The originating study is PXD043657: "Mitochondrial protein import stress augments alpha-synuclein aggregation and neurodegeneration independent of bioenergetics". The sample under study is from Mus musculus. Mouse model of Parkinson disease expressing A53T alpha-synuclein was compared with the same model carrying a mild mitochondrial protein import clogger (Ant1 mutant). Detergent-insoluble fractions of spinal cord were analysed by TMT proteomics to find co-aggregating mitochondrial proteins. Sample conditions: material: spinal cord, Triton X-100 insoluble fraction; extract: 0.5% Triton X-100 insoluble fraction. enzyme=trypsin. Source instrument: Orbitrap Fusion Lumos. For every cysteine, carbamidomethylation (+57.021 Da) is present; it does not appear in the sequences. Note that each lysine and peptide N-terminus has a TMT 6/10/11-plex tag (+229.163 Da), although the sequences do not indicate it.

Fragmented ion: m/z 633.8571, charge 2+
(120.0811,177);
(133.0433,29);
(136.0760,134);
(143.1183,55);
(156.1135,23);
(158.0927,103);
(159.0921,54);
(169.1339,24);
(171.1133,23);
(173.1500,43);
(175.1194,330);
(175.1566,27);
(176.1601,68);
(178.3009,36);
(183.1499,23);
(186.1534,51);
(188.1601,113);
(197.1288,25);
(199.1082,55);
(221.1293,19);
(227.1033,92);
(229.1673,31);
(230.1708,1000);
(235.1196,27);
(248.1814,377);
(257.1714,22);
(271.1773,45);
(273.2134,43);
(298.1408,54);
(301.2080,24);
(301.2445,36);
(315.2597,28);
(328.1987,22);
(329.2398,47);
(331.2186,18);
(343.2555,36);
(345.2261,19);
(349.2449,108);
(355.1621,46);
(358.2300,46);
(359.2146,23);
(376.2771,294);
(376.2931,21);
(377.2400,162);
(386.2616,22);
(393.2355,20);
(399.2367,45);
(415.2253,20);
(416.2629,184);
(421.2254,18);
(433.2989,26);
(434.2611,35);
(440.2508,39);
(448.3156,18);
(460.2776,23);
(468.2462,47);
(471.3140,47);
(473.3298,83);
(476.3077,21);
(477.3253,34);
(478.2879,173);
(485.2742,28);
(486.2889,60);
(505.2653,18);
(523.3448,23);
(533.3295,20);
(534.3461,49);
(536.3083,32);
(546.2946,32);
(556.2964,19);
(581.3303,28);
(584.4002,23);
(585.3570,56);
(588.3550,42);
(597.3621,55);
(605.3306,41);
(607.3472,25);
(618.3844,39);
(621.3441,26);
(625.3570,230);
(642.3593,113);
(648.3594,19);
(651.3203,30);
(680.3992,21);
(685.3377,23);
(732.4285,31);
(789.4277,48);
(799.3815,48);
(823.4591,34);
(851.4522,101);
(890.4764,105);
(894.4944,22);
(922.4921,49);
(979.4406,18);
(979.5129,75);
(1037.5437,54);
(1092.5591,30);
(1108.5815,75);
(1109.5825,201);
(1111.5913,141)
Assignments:
| m/z | ion |
|---|---|
| 175.1194 | y(1) +R |
| 345.2261 | y(3) +GL |
| 416.2629 | y(4) +A |
| 642.3593 | y(6) +PE |
| 789.4277 | y(7) +F |
| 890.4764 | y(8) +T |
| 377.2400 | b(1) +F |
| 478.2879 | b(2) +T |
| 625.3570 | b(3) +F |
| 851.4522 | b(5) +PE |
| 922.4921 | b(6) +A |
| 979.5129 | b(7) +G |
| 158.0927 | y(1)-NH3 |
| 271.1773 | y(2)-NH3 |
| 328.1987 | y(3)-NH3 |
| 399.2367 | y(4)-NH3 |
| 460.2776 | b(2)-H2O |
| 607.3472 | b(3)-H2O |
| 349.2449 | a(1) |
| 597.3621 | a(3) |
| 823.4591 | a(5) |
| 894.4944 | a(6) |
| 298.1408 | internal PEA |
| 355.1621 | internal PEAG |
| 468.2462 | internal PEAGL |
| 120.0811 | imm. F |
| 230.1708 | whole tag |
Rank 1: FTFPEAGLR
Confidence: 99%
Modified residues: only the fixed ones | Elemental formula: C57[13C]4H92N13[15N]O15 | Theoretical neutral mass: 1265.6971 Da | Matched intensity: 49% | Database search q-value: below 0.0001 | Source protein: Sodium/potassium/calcium exchanger 4 (Slc24a4, Q8CGQ8) | Organism: Mus musculus | Measured neutral mass: 1265.700 Da